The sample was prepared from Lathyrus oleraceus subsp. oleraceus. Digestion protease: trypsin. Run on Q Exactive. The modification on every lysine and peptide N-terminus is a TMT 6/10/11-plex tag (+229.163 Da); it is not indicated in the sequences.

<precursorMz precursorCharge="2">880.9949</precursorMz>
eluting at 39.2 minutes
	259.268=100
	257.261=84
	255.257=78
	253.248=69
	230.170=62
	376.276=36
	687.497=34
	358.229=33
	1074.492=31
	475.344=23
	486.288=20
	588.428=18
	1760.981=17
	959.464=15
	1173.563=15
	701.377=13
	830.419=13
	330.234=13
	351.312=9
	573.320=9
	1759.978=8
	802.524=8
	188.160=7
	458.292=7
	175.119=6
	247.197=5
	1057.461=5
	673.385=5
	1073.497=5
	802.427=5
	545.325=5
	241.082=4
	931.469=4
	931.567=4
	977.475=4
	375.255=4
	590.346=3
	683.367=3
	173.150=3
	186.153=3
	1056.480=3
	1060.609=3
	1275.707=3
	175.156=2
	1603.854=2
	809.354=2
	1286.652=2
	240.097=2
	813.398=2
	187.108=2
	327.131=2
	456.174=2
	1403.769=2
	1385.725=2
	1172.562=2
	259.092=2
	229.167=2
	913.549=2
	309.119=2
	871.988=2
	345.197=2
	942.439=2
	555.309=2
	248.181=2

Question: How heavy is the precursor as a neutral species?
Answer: A neutral mass of 1759.975 Da follows from (m/z − 1.00728) × 2.

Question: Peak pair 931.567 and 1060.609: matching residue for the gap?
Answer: Taking the difference yields 129.042, in agreement with glutamate (E), residue mass 129.043.

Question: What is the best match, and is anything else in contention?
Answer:
1. QQSQEEN(deam)VIVK (secure)

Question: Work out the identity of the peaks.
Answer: {"230.170": "whole tag", "330.234": "a1", "358.229": "b1", "376.276": "y1", "458.292": "a2", "475.344": "y2", "486.288": "b2", "545.325": "a3", "555.309": "b3-H2O", "573.320": "b3", "588.428": "y3", "673.385": "a4", "683.367": "b4-H2O", "687.497": "y4", "701.377": "b4", "802.427": "a5", "802.524": "y5", "813.398": "b5-NH3", "830.419": "b5", "871.988": "parent-H2O(2+)", "913.549": "y6-H2O", "931.469": "a6", "931.567": "y6", "942.439": "b6-NH3", "959.464": "b6", "1056.480": "b7-H2O", "1057.461": "b7-NH3", "1060.609": "y7", "1074.492": "b7", "1173.563": "b8", "1275.707": "y9", "1286.652": "b9", "1403.769": "y10", "1760.981": "parent"}

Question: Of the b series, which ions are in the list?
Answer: b1, b2, b3, b4, b5, b6, b7, b8 and b9.

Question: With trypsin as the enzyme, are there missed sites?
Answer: No missed cleavages.

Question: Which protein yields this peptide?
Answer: Vicilin (P13918, Pisum sativum), residues 216 to 226; the same sequence is also encoded elsewhere (other genes: 5).